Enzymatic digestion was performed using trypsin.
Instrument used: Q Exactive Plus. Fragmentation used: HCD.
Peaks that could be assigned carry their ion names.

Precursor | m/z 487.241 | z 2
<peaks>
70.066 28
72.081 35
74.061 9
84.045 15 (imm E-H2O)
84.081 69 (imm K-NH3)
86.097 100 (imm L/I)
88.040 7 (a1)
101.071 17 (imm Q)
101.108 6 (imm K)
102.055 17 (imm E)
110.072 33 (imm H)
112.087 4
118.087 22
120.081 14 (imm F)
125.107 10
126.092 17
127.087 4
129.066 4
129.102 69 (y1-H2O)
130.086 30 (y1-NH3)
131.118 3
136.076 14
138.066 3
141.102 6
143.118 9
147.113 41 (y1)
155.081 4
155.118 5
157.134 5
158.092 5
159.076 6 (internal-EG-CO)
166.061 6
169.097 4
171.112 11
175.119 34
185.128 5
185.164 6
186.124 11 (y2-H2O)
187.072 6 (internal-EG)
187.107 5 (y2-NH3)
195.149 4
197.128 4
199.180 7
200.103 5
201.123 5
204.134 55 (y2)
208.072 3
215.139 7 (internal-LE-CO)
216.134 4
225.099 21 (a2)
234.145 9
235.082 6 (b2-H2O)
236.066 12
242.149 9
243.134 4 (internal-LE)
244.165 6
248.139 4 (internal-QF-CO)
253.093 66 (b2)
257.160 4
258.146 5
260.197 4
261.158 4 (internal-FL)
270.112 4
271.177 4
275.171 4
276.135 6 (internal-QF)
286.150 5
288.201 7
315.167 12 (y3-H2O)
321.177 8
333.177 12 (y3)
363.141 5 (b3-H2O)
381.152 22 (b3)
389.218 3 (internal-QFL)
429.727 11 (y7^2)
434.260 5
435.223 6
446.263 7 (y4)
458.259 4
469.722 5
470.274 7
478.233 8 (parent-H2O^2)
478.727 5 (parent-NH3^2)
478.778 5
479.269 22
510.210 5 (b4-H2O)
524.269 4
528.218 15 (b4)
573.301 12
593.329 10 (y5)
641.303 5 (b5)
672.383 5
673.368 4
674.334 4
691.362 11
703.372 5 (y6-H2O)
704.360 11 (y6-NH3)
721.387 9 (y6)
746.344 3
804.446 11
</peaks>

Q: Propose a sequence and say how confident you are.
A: DHQFLEGK
Chance of being right: 0.99

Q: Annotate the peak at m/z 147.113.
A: m/z: 147.113 | Ion: y1 | Description: the last residue (K), charge 1+

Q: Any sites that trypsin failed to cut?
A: The peptide contains none.

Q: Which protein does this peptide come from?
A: NudC domain-containing protein 1 (NUDCD1, Q96RS6), residues 317 to 324.

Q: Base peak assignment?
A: m/z 86.097 = imm L/I; the immonium ion of leucine or isoleucine.